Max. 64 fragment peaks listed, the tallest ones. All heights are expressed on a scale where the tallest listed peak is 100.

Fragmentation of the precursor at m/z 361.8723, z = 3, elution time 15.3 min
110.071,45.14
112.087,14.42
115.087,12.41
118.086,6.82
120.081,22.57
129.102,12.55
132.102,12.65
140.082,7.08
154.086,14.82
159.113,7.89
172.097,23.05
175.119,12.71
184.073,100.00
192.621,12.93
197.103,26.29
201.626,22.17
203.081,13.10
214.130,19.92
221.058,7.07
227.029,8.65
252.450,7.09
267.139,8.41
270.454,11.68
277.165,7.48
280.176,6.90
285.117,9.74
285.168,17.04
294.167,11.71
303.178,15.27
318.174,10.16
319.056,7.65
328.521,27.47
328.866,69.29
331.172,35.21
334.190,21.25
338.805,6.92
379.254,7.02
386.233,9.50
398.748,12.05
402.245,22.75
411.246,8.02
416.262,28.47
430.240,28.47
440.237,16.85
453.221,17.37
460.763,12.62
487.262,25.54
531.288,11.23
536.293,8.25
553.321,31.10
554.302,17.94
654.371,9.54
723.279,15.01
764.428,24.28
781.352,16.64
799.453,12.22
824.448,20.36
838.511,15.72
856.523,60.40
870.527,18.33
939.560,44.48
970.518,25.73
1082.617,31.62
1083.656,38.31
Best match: SRSVTHRQL (high, 99%)
Molecular formula: C44H78N18O14; Theoretical neutral mass: 1082.5945 Da; Precursor error: +0.5 ppm; Explained intensity: 23%; Protein: Serine-protein kinase ATM (ATM, Q13315); Position in protein: 2190-2198; Precursor neutral mass: 1082.595 Da
What each peak is:
110.071,45.14 = imm H
112.087,14.42 = imm R-17
115.087,12.41 = none
118.086,6.82 = none
120.081,22.57 = none
129.102,12.55 = none
132.102,12.65 = y1
140.082,7.08 = none
154.086,14.82 = none
159.113,7.89 = none
172.097,23.05 = none
175.119,12.71 = none
184.073,100.00 = none
192.621,12.93 = none
197.103,26.29 = none
201.626,22.17 = none
203.081,13.10 = none
214.130,19.92 = none
221.058,7.07 = none
227.029,8.65 = none
252.450,7.09 = none
267.139,8.41 = none
270.454,11.68 = none
277.165,7.48 = y4(2+)
280.176,6.90 = none
285.117,9.74 = none
285.168,17.04 = none
294.167,11.71 = none
303.178,15.27 = a3
318.174,10.16 = none
319.056,7.65 = none
328.521,27.47 = none
328.866,69.29 = none
331.172,35.21 = b3
334.190,21.25 = none
338.805,6.92 = none
379.254,7.02 = none
386.233,9.50 = none
398.748,12.05 = none
402.245,22.75 = a4
411.246,8.02 = none
416.262,28.47 = y3
430.240,28.47 = b4
440.237,16.85 = none
453.221,17.37 = none
460.763,12.62 = none
487.262,25.54 = none
531.288,11.23 = b5
536.293,8.25 = y4-17
553.321,31.10 = y4
554.302,17.94 = none
654.371,9.54 = y5
723.279,15.01 = none
764.428,24.28 = none
781.352,16.64 = none
799.453,12.22 = none
824.448,20.36 = b7
838.511,15.72 = none
856.523,60.40 = none
870.527,18.33 = none
939.560,44.48 = none
970.518,25.73 = none
1082.617,31.62 = none
1083.656,38.31 = none

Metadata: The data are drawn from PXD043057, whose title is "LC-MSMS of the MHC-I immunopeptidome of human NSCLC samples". organism=Homo sapiens. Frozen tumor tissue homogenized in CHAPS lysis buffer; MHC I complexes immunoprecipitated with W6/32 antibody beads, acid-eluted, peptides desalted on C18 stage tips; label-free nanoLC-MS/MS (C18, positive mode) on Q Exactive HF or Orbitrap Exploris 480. Sample details: material: lung tumor tissue; clinical group: non-small cell lung carcinoma; extract: MHC class I immunoprecipitation (W6/32), eluted peptides. These peptides were analyzed without prior protease digestion.